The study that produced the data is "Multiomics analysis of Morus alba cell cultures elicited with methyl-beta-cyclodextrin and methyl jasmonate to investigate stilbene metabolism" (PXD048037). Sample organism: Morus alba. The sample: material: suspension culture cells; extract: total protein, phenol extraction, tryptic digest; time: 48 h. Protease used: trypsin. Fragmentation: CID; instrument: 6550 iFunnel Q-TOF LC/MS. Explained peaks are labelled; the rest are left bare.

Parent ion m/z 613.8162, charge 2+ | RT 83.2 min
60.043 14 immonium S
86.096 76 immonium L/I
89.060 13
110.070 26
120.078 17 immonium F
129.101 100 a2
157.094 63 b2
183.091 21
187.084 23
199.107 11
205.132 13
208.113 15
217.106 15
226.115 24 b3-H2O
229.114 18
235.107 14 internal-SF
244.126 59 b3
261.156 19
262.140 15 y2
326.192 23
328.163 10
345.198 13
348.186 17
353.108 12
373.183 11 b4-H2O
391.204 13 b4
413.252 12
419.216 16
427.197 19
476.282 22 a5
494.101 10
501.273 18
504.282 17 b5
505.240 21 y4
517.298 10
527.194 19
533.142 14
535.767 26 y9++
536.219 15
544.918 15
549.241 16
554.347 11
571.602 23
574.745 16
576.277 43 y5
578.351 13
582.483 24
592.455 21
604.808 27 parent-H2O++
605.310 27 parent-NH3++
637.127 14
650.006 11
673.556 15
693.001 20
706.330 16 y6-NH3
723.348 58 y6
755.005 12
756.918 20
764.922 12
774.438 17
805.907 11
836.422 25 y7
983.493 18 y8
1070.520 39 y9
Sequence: GVSFLFAGWDK, probability 99%
Calculated mass: 1225.6132 Da
Share of listed intensity explained: 53%
Protein: Proteasome subunit alpha type (L484_017207, W9R3I6)
Location: 131-141
Observed mass: 1225.618 Da